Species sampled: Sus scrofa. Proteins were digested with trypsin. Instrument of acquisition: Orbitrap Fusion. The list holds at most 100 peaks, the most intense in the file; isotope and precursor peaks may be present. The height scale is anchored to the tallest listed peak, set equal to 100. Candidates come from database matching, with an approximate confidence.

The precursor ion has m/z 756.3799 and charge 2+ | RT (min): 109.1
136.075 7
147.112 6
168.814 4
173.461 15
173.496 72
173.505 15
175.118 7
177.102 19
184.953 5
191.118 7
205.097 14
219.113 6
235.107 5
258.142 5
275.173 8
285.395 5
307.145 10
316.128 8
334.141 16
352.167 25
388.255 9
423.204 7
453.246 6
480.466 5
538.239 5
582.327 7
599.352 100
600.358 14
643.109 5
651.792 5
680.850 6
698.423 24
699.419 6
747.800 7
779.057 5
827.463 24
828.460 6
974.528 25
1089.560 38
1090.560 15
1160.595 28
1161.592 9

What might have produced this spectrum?
GFFADFEVPNLQK
Estimated probability: 99%
Other candidates: none in contention

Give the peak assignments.
| m/z | ion |
|---|---|
| 147.112 | y1 |
| 177.102 | a2 |
| 191.118 | int. FA-28 |
| 205.097 | b2 |
| 219.113 | int. FA |
| 258.142 | y2-17 |
| 275.173 | y2 |
| 334.141 | int. FAD |
| 352.167 | b3 |
| 388.255 | y3 |
| 423.204 | b4 |
| 453.246 | int. PNLQ |
| 582.327 | y5-17 |
| 599.352 | y5 |
| 600.358 | y5 M+1 |
| 698.423 | y6 |
| 827.463 | y7 |
| 828.460 | y7 M+1 |
| 974.528 | y8 |
| 1089.560 | y9 |
| 1090.560 | y9 M+1 |
| 1160.595 | y10 |
| 1161.592 | y10 M+1 |

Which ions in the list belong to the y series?
y1, y2, y3, y5, y6, y7, y8, y9 and y10.

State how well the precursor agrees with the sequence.
Error -0.3 ppm vs. calculated m/z 756.3801.

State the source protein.
ADP-ribosyl cyclase/cyclic ADP-ribose hydrolase (A0A8D0U5Z8), residues 212 to 224; it is shared, with other genes numbering 14.

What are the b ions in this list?
b2, b3 and b4.